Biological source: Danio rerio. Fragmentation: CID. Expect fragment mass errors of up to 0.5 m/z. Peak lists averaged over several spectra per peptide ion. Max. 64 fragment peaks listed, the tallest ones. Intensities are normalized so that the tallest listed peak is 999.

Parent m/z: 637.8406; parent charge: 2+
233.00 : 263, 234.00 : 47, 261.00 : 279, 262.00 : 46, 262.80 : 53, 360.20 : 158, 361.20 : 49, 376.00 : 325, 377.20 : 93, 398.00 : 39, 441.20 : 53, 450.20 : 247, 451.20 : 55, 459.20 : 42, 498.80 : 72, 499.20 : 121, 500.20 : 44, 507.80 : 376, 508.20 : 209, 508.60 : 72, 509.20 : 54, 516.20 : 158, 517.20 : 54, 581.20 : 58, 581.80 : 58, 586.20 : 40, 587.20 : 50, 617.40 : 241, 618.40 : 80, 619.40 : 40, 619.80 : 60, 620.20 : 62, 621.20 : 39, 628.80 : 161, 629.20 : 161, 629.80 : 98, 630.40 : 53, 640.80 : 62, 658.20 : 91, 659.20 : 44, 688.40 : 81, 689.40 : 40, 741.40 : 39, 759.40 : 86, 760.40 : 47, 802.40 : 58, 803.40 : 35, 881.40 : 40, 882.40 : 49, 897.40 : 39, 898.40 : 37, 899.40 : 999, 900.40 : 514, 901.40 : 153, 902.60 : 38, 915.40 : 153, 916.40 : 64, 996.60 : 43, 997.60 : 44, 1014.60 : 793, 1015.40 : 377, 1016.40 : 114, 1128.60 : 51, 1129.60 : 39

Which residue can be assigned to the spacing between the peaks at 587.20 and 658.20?
Spacing 71.00 -> alanine (A), residue mass 71.04.

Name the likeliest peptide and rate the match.
LFDPNATGVVNK [99%]

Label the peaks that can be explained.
{"a2+": 233.00, "y2+ or b2+": 261.00, "y3+": 360.20, "y3+ isotope": 361.20, "b3+": 376.00, "y9++": 450.20, "y4+": 459.20, "y10++": 507.80, "y5+": 516.20, "y5+ isotope": 517.20, "y11++": 581.20, "b5+": 587.20, "y6+": 617.40, "y6+ isotope": 618.40, "parent-H2O++": 628.80, "b6+": 658.20, "b6+ isotope": 659.20, "y7+": 688.40, "y7+ isotope": 689.40, "b7-H2O+": 741.40, "b7+": 759.40, "b7+ isotope": 760.40, "y8+": 802.40, "y8+ isotope": 803.40, "y9-H2O+": 881.40, "y9-NH3+": 882.40, "b9-H2O+": 897.40, "y9+": 899.40, "y9+ isotope": 900.40, "b9+": 915.40, "b9+ isotope": 916.40, "y10+": 1014.60, "y10+ isotope": 1015.40, "b11+": 1128.60, "b11+ isotope": 1129.60}

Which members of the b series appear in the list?
b3, b5, b6, b7, b9 and b11.

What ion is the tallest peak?
Peak at m/z 899.40, assigned y9+: the last 9 residues (PNATGVVNK), charge 1+.